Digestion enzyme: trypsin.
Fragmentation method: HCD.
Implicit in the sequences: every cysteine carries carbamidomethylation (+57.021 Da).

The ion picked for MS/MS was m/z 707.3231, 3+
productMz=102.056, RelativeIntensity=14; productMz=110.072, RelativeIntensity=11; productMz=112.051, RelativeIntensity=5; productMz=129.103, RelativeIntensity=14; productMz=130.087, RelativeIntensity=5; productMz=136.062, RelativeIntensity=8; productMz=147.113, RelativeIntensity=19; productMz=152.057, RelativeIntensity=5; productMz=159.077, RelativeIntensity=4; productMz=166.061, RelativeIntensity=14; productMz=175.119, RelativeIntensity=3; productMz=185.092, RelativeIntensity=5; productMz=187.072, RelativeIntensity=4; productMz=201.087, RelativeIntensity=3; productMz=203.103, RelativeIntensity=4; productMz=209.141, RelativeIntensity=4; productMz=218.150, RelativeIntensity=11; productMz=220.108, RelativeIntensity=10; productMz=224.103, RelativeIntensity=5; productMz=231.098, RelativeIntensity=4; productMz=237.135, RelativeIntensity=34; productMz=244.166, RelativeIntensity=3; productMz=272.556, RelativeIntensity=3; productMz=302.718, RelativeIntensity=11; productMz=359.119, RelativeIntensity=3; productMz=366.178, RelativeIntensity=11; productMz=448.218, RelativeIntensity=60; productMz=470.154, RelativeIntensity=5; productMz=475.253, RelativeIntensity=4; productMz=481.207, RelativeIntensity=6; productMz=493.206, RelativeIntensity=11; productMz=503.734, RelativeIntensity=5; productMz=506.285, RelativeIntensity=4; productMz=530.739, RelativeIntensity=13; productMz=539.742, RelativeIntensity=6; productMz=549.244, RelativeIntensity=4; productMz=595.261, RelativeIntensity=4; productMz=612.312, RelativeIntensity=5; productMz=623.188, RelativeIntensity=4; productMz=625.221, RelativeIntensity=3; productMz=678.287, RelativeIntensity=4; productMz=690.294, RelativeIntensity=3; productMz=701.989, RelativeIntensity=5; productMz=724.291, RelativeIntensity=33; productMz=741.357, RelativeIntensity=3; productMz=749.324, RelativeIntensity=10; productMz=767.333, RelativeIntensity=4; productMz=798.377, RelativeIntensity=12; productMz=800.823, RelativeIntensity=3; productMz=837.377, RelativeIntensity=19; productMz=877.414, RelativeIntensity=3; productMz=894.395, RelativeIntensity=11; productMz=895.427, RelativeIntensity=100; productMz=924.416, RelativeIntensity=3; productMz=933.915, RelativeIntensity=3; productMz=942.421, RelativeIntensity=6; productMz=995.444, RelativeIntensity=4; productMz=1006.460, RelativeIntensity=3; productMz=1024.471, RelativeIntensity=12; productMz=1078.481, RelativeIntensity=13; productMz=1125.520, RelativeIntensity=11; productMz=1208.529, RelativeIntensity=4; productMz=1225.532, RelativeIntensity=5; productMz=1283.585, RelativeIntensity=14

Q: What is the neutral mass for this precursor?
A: 2118.947 Da, the result of (m/z minus 1.00728) times 3.

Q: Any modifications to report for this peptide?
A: Yes. Mods: deamidation on N4.

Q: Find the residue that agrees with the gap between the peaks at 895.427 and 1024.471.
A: Between the peaks lies a gap of 129.044, matching glutamate (E), for which the residue mass is 129.043.

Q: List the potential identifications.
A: VHEN[Deamidated]ENIGTTEPGEHQEAK, fairly confident, 90%; or VHENEN[Deamidated]IGTTEPGEHQEAK, doubtful, 10%

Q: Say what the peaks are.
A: y1 at 147.113; y2 at 218.150; y4 at 475.253; y5 at 612.312; y6 at 741.357; y7 at 798.377; y8 at 895.427; y8++ at 448.218; y9 at 1024.471; y10 at 1125.520; y12 at 1283.585; y17++ at 942.421; b2 at 237.135; b3 at 366.178; b4 at 481.207; b6 at 724.291; b7 at 837.377; b8 at 894.395; b9 at 995.444; b11 at 1225.532; y1-H2O at 129.103; y1-NH3 at 130.087; y8-H2O at 877.414; y9-H2O at 1006.460; y9-H2O++ at 503.734; y17-NH3++ at 933.915; b10-H2O at 1078.481; b10-H2O++ at 539.742; a2 at 209.141; int(GT) at 159.077; int(TT-H2O) at 185.092; int(GE) at 187.072; int(EA) at 201.087; int(TT) at 203.103; int(TE) at 231.098; int(N[Deamidated]EN) at 359.119; int(PGEHQ) at 549.244; int(PGEHQE) at 678.287; imm E at 102.056; imm H at 110.072

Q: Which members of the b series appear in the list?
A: b2, b3, b4, b6, b7, b8, b9 and b11.

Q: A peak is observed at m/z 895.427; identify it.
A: m/z 895.427 corresponds to y8, i.e. the last 8 residues (PGEHQEAK), charge 1+.

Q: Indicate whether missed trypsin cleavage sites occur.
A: Missed sites: 0.

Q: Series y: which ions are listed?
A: y1, y2, y4, y5, y6, y7, y8, y9, y10, y12 and y17.